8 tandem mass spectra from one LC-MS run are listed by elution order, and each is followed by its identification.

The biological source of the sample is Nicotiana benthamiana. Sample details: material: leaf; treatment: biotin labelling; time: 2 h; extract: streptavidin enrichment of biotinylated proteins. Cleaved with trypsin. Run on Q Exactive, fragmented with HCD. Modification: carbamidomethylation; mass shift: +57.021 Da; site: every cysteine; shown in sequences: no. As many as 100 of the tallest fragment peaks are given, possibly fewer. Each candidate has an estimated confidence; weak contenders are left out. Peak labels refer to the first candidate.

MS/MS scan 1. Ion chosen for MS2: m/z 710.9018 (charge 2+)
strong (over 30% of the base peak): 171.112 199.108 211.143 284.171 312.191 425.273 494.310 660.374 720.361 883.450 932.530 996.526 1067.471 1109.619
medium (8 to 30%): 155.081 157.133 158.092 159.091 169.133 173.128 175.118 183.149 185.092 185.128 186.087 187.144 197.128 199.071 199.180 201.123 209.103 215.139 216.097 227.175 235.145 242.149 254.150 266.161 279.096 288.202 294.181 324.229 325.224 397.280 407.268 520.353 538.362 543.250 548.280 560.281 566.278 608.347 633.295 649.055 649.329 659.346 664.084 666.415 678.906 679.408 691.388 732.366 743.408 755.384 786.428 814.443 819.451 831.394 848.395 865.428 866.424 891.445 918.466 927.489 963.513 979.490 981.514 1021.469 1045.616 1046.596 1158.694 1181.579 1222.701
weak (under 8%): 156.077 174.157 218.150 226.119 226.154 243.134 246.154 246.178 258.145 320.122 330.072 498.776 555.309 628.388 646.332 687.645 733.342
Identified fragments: 171.112 is a2; 199.108 is b2; 266.161 is y2-H2O; 284.171 is y2; 294.181 is b3-H2O; 312.191 is b3; 324.229 is PLL internal; 397.280 is a4; 407.268 is b4-H2O; 425.273 is b4; 494.310 is y4; 498.776 is y8 2+; 520.353 is b5-H2O; 538.362 is b5; 555.309 is y9 2+; 608.347 is y5; 660.374 is y11 2+; 666.415 is b6; 678.906 is precursor-CH4SO 2+; 679.408 is precursor-CH4SO 2+ M+1; 691.388 is y6-CH4SO; 755.384 is y6; 819.451 is y7-CH4SO; 866.424 is y7-NH3; 883.450 is y7; 927.489 is b8; 932.530 is y8-CH4SO; 979.490 is y8-NH3; 996.526 is y8; 1045.616 is y9-CH4SO; 1109.619 is y9; 1158.694 is y10-CH4SO; 1222.701 is y10
Top hit: TPLLLQM(+15.99)NPIHK
Confidence: 99%
Calculated monoisotopic mass: 1419.7908 Da

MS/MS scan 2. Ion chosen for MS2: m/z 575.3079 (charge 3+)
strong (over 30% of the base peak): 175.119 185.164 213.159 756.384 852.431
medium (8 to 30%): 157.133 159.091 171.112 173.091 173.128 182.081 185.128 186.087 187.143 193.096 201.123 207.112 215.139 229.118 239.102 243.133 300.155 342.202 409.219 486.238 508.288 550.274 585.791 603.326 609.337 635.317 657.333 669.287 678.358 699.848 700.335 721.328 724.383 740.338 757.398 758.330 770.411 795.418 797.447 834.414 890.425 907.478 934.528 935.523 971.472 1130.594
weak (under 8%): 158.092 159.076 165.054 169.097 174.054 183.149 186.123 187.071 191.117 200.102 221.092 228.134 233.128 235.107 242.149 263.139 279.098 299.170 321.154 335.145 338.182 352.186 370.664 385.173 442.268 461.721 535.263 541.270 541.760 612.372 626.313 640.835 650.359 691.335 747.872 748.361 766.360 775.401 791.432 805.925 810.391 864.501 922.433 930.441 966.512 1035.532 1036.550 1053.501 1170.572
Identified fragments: 158.092 is y1-NH3; 175.119 is y1; 185.164 is a2; 213.159 is b2; 299.170 is VAQ internal; 300.155 is EVA internal; 342.202 is VLE internal; 486.238 is y8 2+; 535.263 is y4; 541.270 is y9-H2O 2+; 541.760 is y9-NH3 2+; 550.274 is y9 2+; 585.791 is y10 2+; 603.326 is y11-CH4SO 2+; 626.313 is y11-H2O 2+; 635.317 is y11 2+; 657.333 is y6-CH4SO; 691.335 is y12-NH3 2+; 699.848 is y12 2+; 721.328 is y6; 724.383 is y13-CH4SO 2+; 747.872 is y13-NH3 2+; 756.384 is y13 2+; 770.411 is y7-CH4SO; 775.401 is b14 2+; 805.925 is y14 2+; 834.414 is y7; 907.478 is y8-CH4SO; 971.472 is y8; 1035.532 is y9-CH4SO; 1170.572 is y10
Top hit: LVLEVAQHLGENM(+15.99)VR
Confidence: 99%
Calculated monoisotopic mass: 1722.9087 Da

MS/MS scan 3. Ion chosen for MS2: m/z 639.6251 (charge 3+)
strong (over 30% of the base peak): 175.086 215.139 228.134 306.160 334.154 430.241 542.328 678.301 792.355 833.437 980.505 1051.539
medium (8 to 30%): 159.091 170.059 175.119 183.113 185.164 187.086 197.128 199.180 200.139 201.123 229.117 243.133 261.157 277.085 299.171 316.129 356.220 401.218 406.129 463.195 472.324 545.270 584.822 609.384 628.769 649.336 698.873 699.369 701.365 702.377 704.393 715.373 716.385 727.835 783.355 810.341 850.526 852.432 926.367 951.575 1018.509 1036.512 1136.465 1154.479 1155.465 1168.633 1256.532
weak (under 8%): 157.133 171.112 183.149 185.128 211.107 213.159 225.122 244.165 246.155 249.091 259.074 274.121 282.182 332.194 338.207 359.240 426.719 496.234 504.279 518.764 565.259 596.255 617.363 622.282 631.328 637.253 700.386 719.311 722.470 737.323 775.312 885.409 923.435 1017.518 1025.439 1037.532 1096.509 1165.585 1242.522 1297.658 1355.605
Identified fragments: 159.091 is imm. W; 175.119 is y1; 306.160 is a2; 334.154 is b2; 426.719 is y8 2+; 430.241 is y4; 463.195 is b3; 545.270 is y5; 628.769 is y11 2+; 678.301 is y12 2+; 715.373 is y7; 727.835 is y13 2+; 783.355 is y14-H2O 2+; 792.355 is y14 2+; 852.432 is y8; 885.409 is y15 2+; 1096.509 is y10; 1256.532 is y11; 1355.605 is y12
Top hit: FWEVVCDEHGIDPTGR
Confidence: 99%
Calculated monoisotopic mass: 1915.8523 Da
Probable second peptide in the scan: LNAFESLELSR, charge 2, m/z 639.84; its peaks: 228.134 is b2; 299.171 is b3; 504.279 is y4; 617.363 is y5; 704.393 is y6; 833.437 is y7; 980.505 is y8; 1017.518 is b9; 1051.539 is y9; 1165.585 is y10

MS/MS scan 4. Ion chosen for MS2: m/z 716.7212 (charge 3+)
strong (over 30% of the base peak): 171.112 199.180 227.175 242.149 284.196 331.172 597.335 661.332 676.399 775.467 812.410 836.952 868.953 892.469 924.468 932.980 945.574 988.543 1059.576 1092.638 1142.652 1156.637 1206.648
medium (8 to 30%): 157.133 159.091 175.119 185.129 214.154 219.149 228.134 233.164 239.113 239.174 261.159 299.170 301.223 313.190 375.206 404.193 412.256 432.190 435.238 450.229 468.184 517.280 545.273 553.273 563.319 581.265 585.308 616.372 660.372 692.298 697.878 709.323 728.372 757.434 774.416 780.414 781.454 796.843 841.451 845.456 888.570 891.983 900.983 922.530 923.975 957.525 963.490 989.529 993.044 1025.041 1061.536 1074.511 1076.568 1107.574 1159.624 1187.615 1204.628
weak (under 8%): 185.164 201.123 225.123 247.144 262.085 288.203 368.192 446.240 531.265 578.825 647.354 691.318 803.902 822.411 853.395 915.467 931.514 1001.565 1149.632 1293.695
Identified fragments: 171.112 is b2; 175.119 is y1; 284.196 is b3; 299.170 is y5-CH4SO 2+; 331.172 is y5 2+; 412.256 is b4; 435.238 is y3; 468.184 is NDTH internal; 578.825 is y10 2+; 597.335 is y5-CH4SO; 647.354 is y11 2+; 661.332 is y5; 697.878 is y12 2+; 774.416 is y6; 780.414 is y14-CH4SO 2+; 781.454 is y7-CH4SO; 803.902 is y14-NH3 2+; 812.410 is y14 2+; 836.952 is y15-CH4SO 2+; 845.456 is y7; 868.953 is y15 2+; 900.983 is y16-CH4SO 2+; 923.975 is y16-H2O 2+; 924.468 is y16-NH3 2+; 932.980 is y16 2+; 957.525 is y17-CH4SO 2+; 989.529 is y17 2+; 993.044 is y18-CH4SO 2+; 1025.041 is y18 2+; 1059.576 is y9; 1092.638 is y10-CH4SO; 1156.637 is y10; 1293.695 is y11
Top hit: VAIQLNDTHPTLAIPELM(+15.99)R
Confidence: 99%
Calculated monoisotopic mass: 2147.1409 Da
Probable second peptide in the scan: ILGGM(+15.99)GIVILSTSR, charge 2, m/z 716.91; its peaks: 227.175 is b2; 450.229 is y4; 545.273 is b6; 676.399 is y6; 775.467 is y7; 945.574 is y9; 1149.632 is y11; 1206.648 is y12

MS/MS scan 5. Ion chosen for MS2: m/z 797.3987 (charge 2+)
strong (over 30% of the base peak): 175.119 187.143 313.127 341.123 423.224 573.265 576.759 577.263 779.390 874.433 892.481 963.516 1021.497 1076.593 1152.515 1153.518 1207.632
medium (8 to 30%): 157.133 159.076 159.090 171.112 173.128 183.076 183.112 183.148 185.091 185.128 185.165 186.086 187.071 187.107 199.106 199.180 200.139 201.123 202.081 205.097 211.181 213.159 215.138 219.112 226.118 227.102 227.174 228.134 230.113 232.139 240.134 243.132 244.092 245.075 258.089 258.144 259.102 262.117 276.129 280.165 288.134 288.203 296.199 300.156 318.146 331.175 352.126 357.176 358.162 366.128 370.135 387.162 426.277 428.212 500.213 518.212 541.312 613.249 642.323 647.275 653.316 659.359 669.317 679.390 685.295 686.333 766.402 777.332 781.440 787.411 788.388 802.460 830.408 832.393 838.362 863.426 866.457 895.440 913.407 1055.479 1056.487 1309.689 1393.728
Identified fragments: 202.081 is b2; 258.144 is y2-H2O; 259.102 is b3; 357.176 is INE internal; 370.135 is b4-NH3; 387.162 is b4; 423.224 is y3; 428.212 is AINE internal; 518.212 is b5; 659.359 is y11-H2O 2+; 685.295 is b7-NH3; 779.390 is y6; 788.388 is precursor-H2O 2+; 892.481 is y7; 963.516 is y8; 1076.593 is y9; 1207.632 is y10
Top hit: SNGQMLAINEIFEK
Confidence: 99%
Calculated monoisotopic mass: 1592.7868 Da

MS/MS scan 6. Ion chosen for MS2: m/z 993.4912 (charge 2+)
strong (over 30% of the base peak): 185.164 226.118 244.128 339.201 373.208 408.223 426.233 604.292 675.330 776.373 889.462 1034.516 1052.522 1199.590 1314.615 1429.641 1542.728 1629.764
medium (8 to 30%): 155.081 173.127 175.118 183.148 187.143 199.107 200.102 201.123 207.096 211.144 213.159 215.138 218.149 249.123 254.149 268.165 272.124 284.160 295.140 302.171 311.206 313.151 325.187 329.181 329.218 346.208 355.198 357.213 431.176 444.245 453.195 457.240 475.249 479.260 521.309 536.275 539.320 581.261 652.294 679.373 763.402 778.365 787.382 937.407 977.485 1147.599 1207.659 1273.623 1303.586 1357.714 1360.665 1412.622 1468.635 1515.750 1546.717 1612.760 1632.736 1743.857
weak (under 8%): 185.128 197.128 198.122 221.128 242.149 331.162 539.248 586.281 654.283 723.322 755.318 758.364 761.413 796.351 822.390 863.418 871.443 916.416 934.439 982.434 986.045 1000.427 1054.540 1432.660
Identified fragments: 187.143 is TL-CO internal; 197.128 is TL-H2O internal; 200.102 is QA internal; 201.123 is y2-NH3; 215.138 is TL internal; 218.149 is y2; 226.118 is b3-H2O; 244.128 is b3; 284.160 is TLS-H2O internal; 302.171 is TLS internal; 329.181 is y3-NH3; 329.218 is a4; 339.201 is b4-H2O; 346.208 is y3; 357.213 is b4; 373.208 is ATLS internal; 426.233 is b5-H2O; 431.176 is SIDD internal; 444.245 is b5; 457.240 is y4-H2O; 475.249 is y4; 539.248 is DFYL internal; 539.320 is b6-H2O; 586.281 is y5-H2O; 604.292 is y5; 675.330 is y6; 758.364 is y7-H2O; 776.373 is y7; 787.382 is b8; 863.418 is y15-NH3 2+; 871.443 is y8-H2O; 889.462 is y8; 934.439 is b9; 1034.516 is y9-H2O; 1052.522 is y9; 1199.590 is y10; 1314.615 is y11; 1412.622 is y12-NH3; 1429.641 is y12; 1542.728 is y13; 1629.764 is y14
Top hit: AATLSIDDFYLTAEEQAK
Confidence: 99%
Calculated monoisotopic mass: 1984.9630 Da

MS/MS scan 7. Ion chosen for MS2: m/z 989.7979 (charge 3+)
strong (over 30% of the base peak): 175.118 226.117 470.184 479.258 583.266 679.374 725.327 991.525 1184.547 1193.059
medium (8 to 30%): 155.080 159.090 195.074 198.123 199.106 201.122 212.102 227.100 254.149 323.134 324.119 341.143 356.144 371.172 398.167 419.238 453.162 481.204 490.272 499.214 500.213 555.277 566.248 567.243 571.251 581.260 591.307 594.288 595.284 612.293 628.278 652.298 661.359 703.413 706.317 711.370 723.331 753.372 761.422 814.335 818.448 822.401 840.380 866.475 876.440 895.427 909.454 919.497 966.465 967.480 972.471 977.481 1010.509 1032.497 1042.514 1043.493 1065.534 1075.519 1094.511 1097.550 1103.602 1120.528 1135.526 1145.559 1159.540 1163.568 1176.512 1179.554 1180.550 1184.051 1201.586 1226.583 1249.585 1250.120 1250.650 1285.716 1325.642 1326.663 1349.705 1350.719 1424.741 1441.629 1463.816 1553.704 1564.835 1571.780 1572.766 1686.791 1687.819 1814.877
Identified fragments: 159.090 is imm. W; 195.074 is b2-NH3; 212.102 is b2; 323.134 is b3-H2O; 324.119 is b3-NH3; 341.143 is b3; 356.144 is PEE internal; 453.162 is b4-NH3; 470.184 is b4; 555.277 is a5; 566.248 is b5-NH3; 583.266 is b5; 753.372 is y6; 909.454 is y8; 1010.509 is y9; 1097.550 is y10; 1135.526 is y21-H2O 2+; 1184.051 is y22-H2O 2+; 1184.547 is y22-NH3 2+; 1193.059 is y22 2+; 1226.583 is y11; 1249.585 is y23 2+; 1325.642 is y12
Top hit: NPEEIPWGEAGAEYVVESTGVFTDKDK
Confidence: 90%
Calculated monoisotopic mass: 2966.3822 Da

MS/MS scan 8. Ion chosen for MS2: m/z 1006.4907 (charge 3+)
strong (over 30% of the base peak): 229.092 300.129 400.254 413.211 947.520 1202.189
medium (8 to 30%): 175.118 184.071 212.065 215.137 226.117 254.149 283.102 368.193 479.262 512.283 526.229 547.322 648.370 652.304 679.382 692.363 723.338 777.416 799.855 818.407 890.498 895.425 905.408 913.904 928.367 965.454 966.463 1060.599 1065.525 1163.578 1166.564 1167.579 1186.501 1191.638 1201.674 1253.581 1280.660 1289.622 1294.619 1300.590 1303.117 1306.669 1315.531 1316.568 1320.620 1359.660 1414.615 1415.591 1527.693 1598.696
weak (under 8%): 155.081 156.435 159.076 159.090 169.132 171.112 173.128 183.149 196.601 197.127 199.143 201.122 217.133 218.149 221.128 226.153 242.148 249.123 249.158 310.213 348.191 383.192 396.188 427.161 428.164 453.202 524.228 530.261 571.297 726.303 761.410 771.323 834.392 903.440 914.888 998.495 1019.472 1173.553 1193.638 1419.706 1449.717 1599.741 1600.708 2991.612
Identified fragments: 155.081 is PG internal; 171.112 is IG internal; 212.065 is b2-NH3; 221.128 is TF-CO internal; 229.092 is b2; 249.123 is TF internal; 254.149 is PGV internal; 283.102 is b3-NH3; 300.129 is b3; 396.188 is b4-NH3; 400.254 is y4; 413.211 is b4; 512.283 is b5; 547.322 is y5; 648.370 is y6; 777.416 is y7; 799.855 is b14 2+; 890.498 is y8; 913.904 is b16 2+; 947.520 is y9; 1060.599 is y10; 1191.638 is y11; 1253.581 is y22 2+; 1294.619 is y23-NH3 2+; 1300.590 is b23-H2O 2+; 1303.117 is y23 2+; 1306.669 is y12; 1359.660 is y24 2+; 1598.696 is b14
Top hit: NNAIVCNIGHFDNEIDMLGLETFPGVK
Confidence: 99%
Calculated monoisotopic mass: 3016.4423 Da